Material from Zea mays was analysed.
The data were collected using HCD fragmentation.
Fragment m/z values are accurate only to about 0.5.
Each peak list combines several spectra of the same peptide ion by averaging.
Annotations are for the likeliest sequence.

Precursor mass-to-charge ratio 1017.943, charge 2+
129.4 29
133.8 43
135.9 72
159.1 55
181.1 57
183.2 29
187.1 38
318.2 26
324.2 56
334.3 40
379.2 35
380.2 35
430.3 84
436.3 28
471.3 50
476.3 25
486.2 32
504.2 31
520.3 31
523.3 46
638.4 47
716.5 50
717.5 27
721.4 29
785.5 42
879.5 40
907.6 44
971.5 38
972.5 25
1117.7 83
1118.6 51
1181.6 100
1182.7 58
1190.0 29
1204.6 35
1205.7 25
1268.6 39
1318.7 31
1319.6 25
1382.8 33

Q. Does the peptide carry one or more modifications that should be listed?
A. Yes, specifically oxidation on M12.

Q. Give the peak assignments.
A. {"y4": 436.3, "y5 +S": 523.3, "y6 +D": 638.4, "y7 +M(+15.99)": 785.5, "y8 +W": 971.5, "y10 +PL": 1181.6, "y11 +S": 1268.6, "y12 +N": 1382.8, "b2 +DA": 187.1, "b3 +F": 334.3, "b5-H2O": 504.2, "y8 iso1": 972.5, "y10 iso1": 1182.7}

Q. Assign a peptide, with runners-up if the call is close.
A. DAFSTMNSPLWM(+15.99)DSSTTK (98%)

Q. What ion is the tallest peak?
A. Peak m/z 1181.6 -> y10: the last 10 residues (PLWMDSSTTK), charge 1+.

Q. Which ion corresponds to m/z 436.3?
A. The identity of the m/z 436.3 peak is y4: the last 4 residues (STTK), charge 1+.

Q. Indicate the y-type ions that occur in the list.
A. y4, y5, y6, y7, y8, y10, y11 and y12.